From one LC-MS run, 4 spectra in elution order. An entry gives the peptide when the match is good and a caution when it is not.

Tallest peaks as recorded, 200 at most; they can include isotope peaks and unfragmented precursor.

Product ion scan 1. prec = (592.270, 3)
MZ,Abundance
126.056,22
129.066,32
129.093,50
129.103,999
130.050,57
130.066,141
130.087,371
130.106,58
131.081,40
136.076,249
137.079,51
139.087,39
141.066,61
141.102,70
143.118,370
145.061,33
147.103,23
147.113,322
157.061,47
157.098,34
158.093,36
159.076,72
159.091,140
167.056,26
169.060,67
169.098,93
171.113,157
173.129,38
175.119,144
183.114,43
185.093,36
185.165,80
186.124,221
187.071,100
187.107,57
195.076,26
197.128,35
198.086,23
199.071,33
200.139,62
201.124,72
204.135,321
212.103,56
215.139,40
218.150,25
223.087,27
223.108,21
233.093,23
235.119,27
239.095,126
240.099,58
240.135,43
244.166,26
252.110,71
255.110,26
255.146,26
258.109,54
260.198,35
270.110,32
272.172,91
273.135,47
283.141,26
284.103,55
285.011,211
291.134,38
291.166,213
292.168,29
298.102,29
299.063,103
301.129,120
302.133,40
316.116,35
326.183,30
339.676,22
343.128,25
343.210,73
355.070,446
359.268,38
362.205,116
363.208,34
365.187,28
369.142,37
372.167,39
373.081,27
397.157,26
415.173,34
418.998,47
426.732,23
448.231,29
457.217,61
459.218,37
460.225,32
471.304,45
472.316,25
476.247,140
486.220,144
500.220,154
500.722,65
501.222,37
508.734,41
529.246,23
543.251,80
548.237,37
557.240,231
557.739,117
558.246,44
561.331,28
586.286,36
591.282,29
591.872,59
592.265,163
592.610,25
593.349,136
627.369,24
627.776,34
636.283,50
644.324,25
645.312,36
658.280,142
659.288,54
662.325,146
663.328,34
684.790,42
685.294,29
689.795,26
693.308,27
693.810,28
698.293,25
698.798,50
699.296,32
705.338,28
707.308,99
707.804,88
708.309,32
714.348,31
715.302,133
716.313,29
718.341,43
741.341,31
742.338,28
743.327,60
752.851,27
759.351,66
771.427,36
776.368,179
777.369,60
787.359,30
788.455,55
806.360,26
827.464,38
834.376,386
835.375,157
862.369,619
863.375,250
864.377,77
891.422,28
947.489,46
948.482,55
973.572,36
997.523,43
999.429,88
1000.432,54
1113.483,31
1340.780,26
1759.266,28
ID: (+27.99)-GATERDGFHNWNASGK (confidence 0.90)
PTMs: formylation on the N-terminus; Cleavages seen: 13 of 15; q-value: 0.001; Stretches of unproven order: G1-A2, E4-R5
Peak labels:
- a2, 129.066
- y1-H2O, 129.103
- y1-NH3, 130.087
- y1, 147.113
- b2, 157.061
- imm(W), 159.091
- y2-H2O, 186.124
- y2-NH3, 187.107
- y2, 204.135
- b3, 258.109
- y3, 291.166
- y3+i, 292.168
- int. ATE, 302.133
- y4, 362.205
- y4+i, 363.208
- b4-H2O, 369.142
- int. WNA, 372.167
- int. NWN, 415.173
- y8²⁺, 457.217
- y5-NH3, 459.218
- y5, 476.247
- b9²⁺, 500.220
- b9²⁺+i, 500.722
- b9²⁺+2i, 501.222
- b5, 543.251
- b10-H2O²⁺, 548.237
- b10²⁺, 557.240
- b10²⁺+i, 557.739
- b10²⁺+2i, 558.246
- p³⁺, 592.265
- b6, 658.280
- b6+i, 659.288
- y6, 662.325
- y6+i, 663.328
- b12-H2O²⁺, 698.293
- b12²⁺, 707.308
- b12²⁺+i, 707.804
- b12²⁺+2i, 708.309
- b7, 715.302
- y13²⁺, 759.351
- y7, 776.368
- y7+i, 777.369
- a8, 834.376
- a8+i, 835.375
- b8, 862.369
- b8+i, 863.375
- b8+2i, 864.377
- b9, 999.429
- b9+i, 1000.432
- b10, 1113.483

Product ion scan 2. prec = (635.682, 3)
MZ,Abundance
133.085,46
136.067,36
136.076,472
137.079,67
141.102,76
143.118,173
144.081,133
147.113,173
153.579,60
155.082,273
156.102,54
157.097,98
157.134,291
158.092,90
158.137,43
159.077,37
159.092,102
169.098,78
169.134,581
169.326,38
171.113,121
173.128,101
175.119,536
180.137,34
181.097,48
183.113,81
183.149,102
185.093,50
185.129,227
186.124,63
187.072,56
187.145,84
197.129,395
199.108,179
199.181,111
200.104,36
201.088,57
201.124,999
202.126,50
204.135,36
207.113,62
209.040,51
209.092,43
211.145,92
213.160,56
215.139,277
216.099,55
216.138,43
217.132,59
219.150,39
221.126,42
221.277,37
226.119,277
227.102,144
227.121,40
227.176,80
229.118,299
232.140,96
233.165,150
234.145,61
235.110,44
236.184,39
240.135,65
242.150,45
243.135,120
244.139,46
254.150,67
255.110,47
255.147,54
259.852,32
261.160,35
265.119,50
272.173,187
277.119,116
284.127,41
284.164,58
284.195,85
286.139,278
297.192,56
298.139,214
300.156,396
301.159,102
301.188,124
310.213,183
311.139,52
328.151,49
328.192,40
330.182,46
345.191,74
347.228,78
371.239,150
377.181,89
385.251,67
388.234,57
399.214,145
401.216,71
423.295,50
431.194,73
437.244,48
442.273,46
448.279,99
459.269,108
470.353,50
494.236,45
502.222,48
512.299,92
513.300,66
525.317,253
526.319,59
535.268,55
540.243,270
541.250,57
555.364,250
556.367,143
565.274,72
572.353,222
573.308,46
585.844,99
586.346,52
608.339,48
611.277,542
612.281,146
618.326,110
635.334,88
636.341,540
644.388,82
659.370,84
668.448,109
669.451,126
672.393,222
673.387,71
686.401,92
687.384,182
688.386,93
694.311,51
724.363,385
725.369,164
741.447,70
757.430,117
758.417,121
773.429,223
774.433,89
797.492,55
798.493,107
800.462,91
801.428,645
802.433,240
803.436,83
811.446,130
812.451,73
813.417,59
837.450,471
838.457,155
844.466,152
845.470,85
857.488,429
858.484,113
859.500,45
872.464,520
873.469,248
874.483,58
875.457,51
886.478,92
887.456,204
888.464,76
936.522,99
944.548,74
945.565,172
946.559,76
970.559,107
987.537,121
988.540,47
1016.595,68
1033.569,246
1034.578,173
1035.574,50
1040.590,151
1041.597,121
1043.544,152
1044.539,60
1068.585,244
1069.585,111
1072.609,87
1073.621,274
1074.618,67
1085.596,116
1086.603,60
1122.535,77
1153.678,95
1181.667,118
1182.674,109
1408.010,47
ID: RLTPGFEAPVLLAYS(+27.99)SR (confidence 0.45) or RLTPGFEAPVLLAYSS(+27.99)R (confidence 0.45)
The site of the modification is ambiguous.
Peak labels for the leading candidate:
- imm(Y), 136.076
- imm(Y)+i, 137.079
- y1-NH3, 158.092
- y1, 175.119
- b3²⁺, 186.124
- y2-H2O, 244.139
- int. EAP, 298.139
- int. PVL, 310.213
- b3, 371.239
- y3, 377.181
- b7²⁺, 401.216
- int. PVLL, 423.295
- int. PGFE, 431.194
- b5, 525.317
- b5+i, 526.319
- y4, 540.243
- y4+i, 541.250
- y5, 611.277
- y5+i, 612.281
- a6, 644.388
- b6, 672.393
- y6, 724.363
- y6+i, 725.369
- a7, 773.429
- a7+i, 774.433
- b7, 801.428
- b7+i, 802.433
- b7+2i, 803.436
- y7, 837.450
- y7+i, 838.457
- a8, 844.466
- a8+i, 845.470
- b8, 872.464
- b8+i, 873.469
- y8, 936.522
- y9, 1033.569
- y9+i, 1034.578
- y9+2i, 1035.574
- a10, 1040.590
- a10+i, 1041.597
- b10, 1068.585
- b10+i, 1069.585
- a11, 1153.678
- b11, 1181.667
- b11+i, 1182.674

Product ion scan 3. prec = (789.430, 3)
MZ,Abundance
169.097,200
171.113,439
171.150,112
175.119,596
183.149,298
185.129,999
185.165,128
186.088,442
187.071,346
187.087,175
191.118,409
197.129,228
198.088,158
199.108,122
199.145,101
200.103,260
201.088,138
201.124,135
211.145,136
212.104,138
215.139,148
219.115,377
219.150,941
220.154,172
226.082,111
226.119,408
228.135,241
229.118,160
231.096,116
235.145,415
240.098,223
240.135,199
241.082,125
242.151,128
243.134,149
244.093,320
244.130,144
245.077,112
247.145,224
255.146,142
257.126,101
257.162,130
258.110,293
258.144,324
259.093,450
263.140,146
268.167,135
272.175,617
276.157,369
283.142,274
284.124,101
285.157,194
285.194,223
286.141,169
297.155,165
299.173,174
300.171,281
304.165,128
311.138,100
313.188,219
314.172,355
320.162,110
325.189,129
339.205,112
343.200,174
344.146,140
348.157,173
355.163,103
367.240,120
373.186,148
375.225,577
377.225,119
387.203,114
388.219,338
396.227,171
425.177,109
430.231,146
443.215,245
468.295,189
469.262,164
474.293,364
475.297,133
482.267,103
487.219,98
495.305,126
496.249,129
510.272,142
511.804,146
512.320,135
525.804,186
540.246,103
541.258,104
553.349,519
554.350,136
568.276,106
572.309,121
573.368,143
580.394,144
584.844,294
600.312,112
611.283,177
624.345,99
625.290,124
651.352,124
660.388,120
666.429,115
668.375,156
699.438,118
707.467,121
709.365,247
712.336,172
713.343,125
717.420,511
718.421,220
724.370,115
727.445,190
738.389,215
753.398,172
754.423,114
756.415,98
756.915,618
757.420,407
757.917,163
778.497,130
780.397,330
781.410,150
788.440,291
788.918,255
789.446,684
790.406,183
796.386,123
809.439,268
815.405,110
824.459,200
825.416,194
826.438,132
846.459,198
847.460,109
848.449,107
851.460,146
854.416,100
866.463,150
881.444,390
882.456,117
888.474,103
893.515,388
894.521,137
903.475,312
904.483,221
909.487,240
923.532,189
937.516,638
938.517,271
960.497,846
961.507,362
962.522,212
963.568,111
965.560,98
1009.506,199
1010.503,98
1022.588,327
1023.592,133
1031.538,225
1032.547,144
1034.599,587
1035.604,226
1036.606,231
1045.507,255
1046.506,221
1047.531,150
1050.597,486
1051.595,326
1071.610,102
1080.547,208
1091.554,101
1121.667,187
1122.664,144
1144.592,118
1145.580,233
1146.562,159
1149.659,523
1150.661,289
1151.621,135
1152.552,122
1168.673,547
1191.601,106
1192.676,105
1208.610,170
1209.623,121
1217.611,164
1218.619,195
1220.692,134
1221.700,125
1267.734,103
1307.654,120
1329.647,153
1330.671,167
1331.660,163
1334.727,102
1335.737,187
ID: ALEEPIRQIVAN(+0.98)AGGEGSVVVEK (confidence 0.95)
PTMs: deamidation on N12; Cleavages seen: 18 of 22; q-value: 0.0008; Stretches of unproven order: A1-L2, P5-R7, E22-K23
Peak labels:
- b2, 185.129
- int. AGG, 186.088
- int. GSV-H2O, 226.119
- int. N(+0.98)AG, 244.093
- int. GSV, 244.130
- int. AN(+0.98)A, 258.110
- y2-H2O, 258.144
- y2, 276.157
- int. VAN(+0.98), 286.141
- b3, 314.172
- int. GSVV, 343.200
- y3, 375.225
- b7-H2O²⁺, 396.227
- b4, 443.215
- b8²⁺, 469.262
- y4, 474.293
- y4+i, 475.297
- int. PIRQ, 495.305
- b9²⁺, 525.804
- y5, 573.368
- y13-H2O²⁺, 600.312
- y6, 660.388
- b12²⁺, 668.375
- y7, 717.420
- y7+i, 718.421
- b7, 809.439
- b16²⁺, 825.416
- y8, 846.459
- y8+i, 847.460
- y17-H2O²⁺, 848.449
- y9, 903.475
- y9+i, 904.483
- b8, 937.516
- b8+i, 938.517
- y10, 960.497
- y10+i, 961.507
- y11, 1031.538
- y11+i, 1032.547
- b9, 1050.597
- b9+i, 1051.595
- y21²⁺, 1091.554
- a10, 1121.667
- a10+i, 1122.664
- y12, 1146.562
- b10, 1149.659
- b10+i, 1150.661
- y13, 1217.611
- y13+i, 1218.619
- b11, 1220.692
- b11+i, 1221.700
- b12, 1335.737

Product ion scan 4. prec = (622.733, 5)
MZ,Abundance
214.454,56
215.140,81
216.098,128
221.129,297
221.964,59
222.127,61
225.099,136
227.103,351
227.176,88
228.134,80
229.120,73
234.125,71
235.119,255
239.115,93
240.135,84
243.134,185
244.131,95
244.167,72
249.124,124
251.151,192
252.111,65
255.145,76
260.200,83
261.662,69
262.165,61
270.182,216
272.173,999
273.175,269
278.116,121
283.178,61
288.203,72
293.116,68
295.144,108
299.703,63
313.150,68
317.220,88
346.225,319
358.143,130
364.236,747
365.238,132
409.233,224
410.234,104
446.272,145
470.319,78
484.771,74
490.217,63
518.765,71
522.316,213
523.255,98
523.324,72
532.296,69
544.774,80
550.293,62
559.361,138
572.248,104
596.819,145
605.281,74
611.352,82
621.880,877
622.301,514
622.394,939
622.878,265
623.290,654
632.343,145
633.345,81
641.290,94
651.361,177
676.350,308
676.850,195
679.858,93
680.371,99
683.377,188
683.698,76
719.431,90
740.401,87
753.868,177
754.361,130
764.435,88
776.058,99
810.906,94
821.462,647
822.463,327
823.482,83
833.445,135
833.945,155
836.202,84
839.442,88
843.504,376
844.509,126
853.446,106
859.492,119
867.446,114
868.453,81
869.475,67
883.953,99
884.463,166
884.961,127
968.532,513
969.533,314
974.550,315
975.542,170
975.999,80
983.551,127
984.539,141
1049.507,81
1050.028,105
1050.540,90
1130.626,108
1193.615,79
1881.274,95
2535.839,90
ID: LLHPSQYEWTHNLLIASHFGLELHPR isolated at M+1 (confidence 0.70) or LLHPSQYEWTHN(+0.98)LLIASHFGLELHPR (confidence 0.30)
Either deamidation, or the instrument picked a heavier isotope.
Peak labels for the leading candidate:
- b2, 227.176
- y2-NH3, 255.145
- y4²⁺, 261.662
- y4²⁺+i, 262.165
- y2, 272.173
- y2+i, 273.175
- int. PSQ-H2O, 295.144
- int. PSQ, 313.150
- b3-H2O, 346.225
- b3, 364.236
- b3+i, 365.238
- y3, 409.233
- y3+i, 410.234
- y8²⁺, 484.771
- y4, 522.316
- y4+i, 523.324
- y10²⁺, 596.819
- y11²⁺, 632.343
- y5, 651.361
- y12-NH3²⁺, 680.371
- b12²⁺, 753.868
- y6, 764.435
- y7, 821.462
- y7+i, 822.463
- b7, 839.442
- y8, 968.532
- y8+i, 969.533

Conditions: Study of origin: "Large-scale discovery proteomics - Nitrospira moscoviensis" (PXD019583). Species: Nitrospira moscoviensis. Recorded for this sample: strain: M-1; genome: NZ_CP011801.1; material: cells; medium: NOB mineral salts medium with nitrite; setting: membrane bioreactor, steady state; extract: membrane protein fraction (DDM solubilised). The proteins were cleaved with trypsin. Instrument = Q Exactive.